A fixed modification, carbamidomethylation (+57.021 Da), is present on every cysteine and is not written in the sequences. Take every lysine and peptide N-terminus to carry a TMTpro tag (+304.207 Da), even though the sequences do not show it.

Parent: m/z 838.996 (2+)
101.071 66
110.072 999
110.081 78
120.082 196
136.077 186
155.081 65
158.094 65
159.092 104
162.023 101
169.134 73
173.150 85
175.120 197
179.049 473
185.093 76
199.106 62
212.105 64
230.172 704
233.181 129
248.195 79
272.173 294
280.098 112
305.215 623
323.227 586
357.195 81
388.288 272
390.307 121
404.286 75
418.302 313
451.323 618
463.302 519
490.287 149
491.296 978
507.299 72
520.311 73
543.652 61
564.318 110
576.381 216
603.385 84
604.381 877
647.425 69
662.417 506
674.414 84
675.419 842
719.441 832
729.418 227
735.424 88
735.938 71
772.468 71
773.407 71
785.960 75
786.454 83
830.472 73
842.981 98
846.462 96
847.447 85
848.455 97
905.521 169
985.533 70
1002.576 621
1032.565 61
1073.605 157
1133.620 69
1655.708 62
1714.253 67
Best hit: WLAPWGPNK
Confidence: 99%
Mods: only the fixed ones
Molecular formula: C69[13C]14H123N15[15N]4O17
Calculated mass: 1675.9695 Da
Bonds covered: 7 of 8
From protein: Protein wntless homolog (Wls, Q6DID7)
Location: 62-70
Protein's organism: Mus musculus
Residues the ladder does not order: P7-N8
Explained peaks: 491.30 b1 | 604.38 b2 | 675.42 b3 | 719.44 y4 | 305.22 intact tag | 1002.58 y6 | 451.32 y1 | 463.30 a1 | 662.42 y3 | 576.38 a2 | 905.52 y5 | 1073.61 y7 | 159.09 Imm-W | 772.47 b4 | 647.43 a3 | 155.08 int. GP | 212.11 int. PN

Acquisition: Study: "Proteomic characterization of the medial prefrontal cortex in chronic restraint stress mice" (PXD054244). organism=Mus musculus. Sample details: material: medial prefrontal cortex. Protease used: trypsin. Instrument for these spectra: Orbitrap Fusion Lumos.